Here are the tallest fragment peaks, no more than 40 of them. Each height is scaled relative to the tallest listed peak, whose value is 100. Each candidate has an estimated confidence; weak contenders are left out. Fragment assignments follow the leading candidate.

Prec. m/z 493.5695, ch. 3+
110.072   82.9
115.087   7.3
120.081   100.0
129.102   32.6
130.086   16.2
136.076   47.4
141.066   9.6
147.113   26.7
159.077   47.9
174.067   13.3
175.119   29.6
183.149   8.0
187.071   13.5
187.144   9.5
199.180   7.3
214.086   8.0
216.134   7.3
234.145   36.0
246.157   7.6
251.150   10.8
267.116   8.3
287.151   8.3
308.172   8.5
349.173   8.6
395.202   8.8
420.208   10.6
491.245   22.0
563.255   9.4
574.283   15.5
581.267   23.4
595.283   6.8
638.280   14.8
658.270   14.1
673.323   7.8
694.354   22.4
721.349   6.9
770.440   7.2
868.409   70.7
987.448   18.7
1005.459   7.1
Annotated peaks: 110.072 imm. H, 120.081 imm. F, 129.102 y1-H2O, 130.086 y1-NH3, 147.113 y1, 159.077 internal-AD-CO, 187.071 internal-AD, 216.134 y2-H2O, 234.145 y2, 308.172 b3, 349.173 y3, 420.208 y4, 491.245 y5, 563.255 b6-H2O, 574.283 y6-CH4SO, 581.267 b6, 638.280 y6, 694.354 b7, 721.349 y7-CH4SO
Call: VAHGSELFM(+15.99)AADSK, high
Bonds covered: 9 of 13; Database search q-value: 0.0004

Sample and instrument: The study's record names Spodoptera frugiperda and Trichoplusia ni. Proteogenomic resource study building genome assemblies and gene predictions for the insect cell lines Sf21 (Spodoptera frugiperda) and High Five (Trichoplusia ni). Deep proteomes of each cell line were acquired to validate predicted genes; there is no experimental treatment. The digest was prepared with trypsin. The peak lists were processed by MaxQuant, which moves fragments of known charge to their 1+ m/z.